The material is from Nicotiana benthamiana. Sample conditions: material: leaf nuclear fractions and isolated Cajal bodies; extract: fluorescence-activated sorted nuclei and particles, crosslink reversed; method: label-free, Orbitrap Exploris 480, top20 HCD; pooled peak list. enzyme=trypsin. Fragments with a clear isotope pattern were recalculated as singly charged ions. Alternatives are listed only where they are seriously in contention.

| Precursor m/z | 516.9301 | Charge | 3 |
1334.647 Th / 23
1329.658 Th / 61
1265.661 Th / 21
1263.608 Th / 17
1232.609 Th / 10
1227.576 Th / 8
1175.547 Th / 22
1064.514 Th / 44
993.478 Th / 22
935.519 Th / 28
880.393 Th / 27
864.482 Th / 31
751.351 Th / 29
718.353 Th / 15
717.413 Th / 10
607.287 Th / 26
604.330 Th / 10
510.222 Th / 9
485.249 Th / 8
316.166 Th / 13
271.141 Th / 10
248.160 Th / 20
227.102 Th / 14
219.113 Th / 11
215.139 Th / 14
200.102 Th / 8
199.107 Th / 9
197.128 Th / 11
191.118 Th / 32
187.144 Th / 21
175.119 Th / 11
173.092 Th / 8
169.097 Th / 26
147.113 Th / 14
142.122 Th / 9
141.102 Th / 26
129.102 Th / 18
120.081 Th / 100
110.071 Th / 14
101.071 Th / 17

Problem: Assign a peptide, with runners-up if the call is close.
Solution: ITAAQALEHEYFR
Conf.: 0.99

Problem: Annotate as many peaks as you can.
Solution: 175.119 (y1); 485.249 (y3); 751.351 (y5); 880.393 (y6); 993.478 (y7); 1064.514 (y8); 1263.608 (y10); 1334.647 (y11); 718.353 (y12^2); 215.139 (b2); 1175.547 (y9-NH3); 197.128 (b2-H2O); 187.144 (a2); 173.092 (int. TA); 200.102 (int. AQ); 271.141 (int. AAQ); 101.071 (Imm-Q); 110.071 (Imm-H); 120.081 (Imm-F)

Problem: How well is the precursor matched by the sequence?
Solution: The m/z should be 516.9317 in theory, so the error is -3.1 ppm.

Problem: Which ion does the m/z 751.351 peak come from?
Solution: Ion: y5. m/z: 751.351. Corresponds to the last 5 residues (HEYFR), charge 1+.